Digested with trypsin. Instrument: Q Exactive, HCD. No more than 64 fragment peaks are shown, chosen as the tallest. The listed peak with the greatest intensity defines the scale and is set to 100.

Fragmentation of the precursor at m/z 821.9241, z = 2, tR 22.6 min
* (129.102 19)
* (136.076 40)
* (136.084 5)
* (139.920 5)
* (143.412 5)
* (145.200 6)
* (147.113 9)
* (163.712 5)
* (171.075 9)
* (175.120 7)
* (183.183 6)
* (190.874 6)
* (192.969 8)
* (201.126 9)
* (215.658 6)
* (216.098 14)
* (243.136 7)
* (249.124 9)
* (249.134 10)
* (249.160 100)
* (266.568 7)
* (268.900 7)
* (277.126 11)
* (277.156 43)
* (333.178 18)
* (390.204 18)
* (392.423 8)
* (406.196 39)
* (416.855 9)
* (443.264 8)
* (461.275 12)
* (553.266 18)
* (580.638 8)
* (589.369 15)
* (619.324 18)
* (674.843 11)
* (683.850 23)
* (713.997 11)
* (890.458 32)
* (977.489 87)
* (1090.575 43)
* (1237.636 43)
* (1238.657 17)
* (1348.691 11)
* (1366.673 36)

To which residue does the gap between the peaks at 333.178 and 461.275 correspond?
A residue mass of 128.095, that of lysine (K), matches the observed gap of 128.097.

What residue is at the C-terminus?
Lysine (K)

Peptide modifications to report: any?
No modification to report.

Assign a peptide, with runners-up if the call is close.
YIEFLSGEDKKGEK, 0.99

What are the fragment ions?
147.113 (y1) | 333.178 (y3) | 461.275 (y4) | 589.369 (y5) | 890.458 (y8) | 977.489 (y9) | 1090.575 (y10) | 1237.636 (y11) | 619.324 (y11^2) | 1366.673 (y12) | 683.850 (y12^2) | 277.156 (b2) | 406.196 (b3) | 553.266 (b4) | 129.102 (y1-H2O) | 443.264 (y4-H2O) | 1348.691 (y12-H2O) | 674.843 (y12-H2O^2) | 249.160 (a2) | 243.136 (int IE) | 390.204 (int IEF) | 136.076 (Y immonium)